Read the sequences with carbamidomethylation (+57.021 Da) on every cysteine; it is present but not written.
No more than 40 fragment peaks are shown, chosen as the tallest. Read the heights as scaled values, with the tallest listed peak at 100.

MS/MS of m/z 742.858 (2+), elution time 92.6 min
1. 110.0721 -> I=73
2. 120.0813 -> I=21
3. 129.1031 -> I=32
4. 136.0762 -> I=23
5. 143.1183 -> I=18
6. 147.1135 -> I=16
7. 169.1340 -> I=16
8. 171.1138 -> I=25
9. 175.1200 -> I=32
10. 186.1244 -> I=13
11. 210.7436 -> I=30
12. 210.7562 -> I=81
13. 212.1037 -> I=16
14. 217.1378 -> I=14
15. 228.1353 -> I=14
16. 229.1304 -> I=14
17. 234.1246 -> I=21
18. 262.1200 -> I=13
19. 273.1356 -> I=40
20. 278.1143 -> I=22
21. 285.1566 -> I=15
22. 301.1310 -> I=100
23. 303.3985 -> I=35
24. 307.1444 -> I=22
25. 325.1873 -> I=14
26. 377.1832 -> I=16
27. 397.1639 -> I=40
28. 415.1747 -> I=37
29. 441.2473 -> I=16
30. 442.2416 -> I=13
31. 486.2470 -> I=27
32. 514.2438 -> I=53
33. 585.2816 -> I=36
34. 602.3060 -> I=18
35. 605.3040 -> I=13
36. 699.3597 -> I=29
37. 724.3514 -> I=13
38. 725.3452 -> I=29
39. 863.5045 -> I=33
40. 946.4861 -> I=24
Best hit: NFNYAEVNSLDAK
Estimated confidence: tentative, 40%
Close rivals: none
Ion assignments: 147.11 y1, 946.49 y9, 262.12 b2, 129.10 y1-18, 234.12 a2, 120.08 imm. F, 136.08 imm. Y

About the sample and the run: Organism of origin: Drosophila melanogaster. Enzyme used for proteolysis: trypsin. The fragments were produced by HCD.